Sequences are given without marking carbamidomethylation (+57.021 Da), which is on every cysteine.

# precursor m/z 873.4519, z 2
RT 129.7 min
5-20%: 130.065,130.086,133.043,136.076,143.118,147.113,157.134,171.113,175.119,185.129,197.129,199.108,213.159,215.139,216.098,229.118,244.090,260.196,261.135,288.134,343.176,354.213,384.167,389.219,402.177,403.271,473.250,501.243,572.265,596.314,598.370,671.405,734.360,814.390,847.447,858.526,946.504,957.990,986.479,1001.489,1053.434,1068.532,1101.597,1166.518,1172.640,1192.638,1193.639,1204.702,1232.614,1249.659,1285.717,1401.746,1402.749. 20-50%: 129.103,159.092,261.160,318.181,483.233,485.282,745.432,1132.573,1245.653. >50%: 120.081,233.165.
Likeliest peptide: GTWGVIGEVLTEEDLK (almost certain, 99%)
Calculated mass: 1744.8883 Da | Precursor error: +0.5 ppm | Explained intensity: 32% | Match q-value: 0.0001 | Source protein: Programmed cell death protein 4 (NEMVEDRAFT_v1g233387, A7SMV1) | Residues: 93-108 | Organism: Nematostella vectensis | Precursor neutral mass: 1744.889 Da | Residues whose order the peaks leave open: G1-W3, G7-E8, T11-D14
Fragment annotation: 129.103 (y(1)-H2O), 130.086 (y(1)-NH3), 147.113 (y(1)), 159.092 (imm. W), 260.196 (y(2)), 343.176 (internal WGV), 384.167 (b(4)-H2O), 402.177 (b(4)), 473.250 (a(5)), 483.233 (b(5)-H2O), 501.243 (b(5)), 596.314 (b(6)-H2O), 734.360 (y(6)), 847.447 (y(7)), 946.504 (y(8)), 1132.573 (y(10)), 1245.653 (y(11)), 1401.746 (y(13)), 1402.749 (y(13) M+1)

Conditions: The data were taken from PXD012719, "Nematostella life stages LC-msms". Species of origin: Nematostella vectensis. Protease for the digest: trypsin. Instrument = Q Exactive; fragmentation = HCD.